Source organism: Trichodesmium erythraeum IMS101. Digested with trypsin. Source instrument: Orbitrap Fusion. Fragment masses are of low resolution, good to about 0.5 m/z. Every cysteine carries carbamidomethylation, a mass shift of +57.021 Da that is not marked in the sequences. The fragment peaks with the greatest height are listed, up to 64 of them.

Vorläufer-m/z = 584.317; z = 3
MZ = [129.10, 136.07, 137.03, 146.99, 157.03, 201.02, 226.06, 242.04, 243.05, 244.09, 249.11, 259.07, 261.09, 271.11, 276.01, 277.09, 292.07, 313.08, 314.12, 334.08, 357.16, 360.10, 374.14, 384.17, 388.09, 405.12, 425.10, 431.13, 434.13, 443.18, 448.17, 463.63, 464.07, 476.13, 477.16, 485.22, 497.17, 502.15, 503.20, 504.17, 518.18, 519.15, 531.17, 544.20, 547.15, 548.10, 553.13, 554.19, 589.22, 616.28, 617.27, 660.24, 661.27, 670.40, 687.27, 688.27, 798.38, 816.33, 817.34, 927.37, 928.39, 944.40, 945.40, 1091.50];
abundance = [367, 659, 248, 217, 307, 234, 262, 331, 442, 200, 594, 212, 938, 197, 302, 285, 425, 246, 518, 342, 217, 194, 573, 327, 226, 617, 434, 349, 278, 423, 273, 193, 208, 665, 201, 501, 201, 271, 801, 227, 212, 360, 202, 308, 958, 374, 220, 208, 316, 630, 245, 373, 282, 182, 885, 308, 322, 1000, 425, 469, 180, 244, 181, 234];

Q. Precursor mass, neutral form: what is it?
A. Result 1749.929 Da; calc: (m/z − 1.00728) × 3.

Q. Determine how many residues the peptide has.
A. 16 residues long.

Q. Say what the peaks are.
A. 146.99 is y1 +K, 261.09 is y2 +N, 374.14 is y3 +I, 503.20 is y4 +E, 616.28 is y5 +I, 687.27 is y6 +A, 816.33 is y7 +E, 944.40 is y8 +Q, 1091.50 is y9 +F, 334.08 is b3 +LYG, 405.12 is b4 +A, 518.18 is b5 +I, 589.22 is b6 +A, 660.24 is b7 +A, 243.05 is y2-H2O, 357.16 is y3-NH3, 463.63 is y8-H2O²⁺, 259.07 is b2-H2O, 249.11 is a2, 136.07 is Y immonium, 504.17 is y4 M+1, 688.27 is y6 M+1, 817.34 is y7 M+1, 945.40 is y8 M+1

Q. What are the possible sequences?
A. LYGAIAAFQEAIEINK 0.99

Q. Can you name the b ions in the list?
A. b3, b4, b5, b6 and b7.

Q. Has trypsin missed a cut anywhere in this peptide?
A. No, none.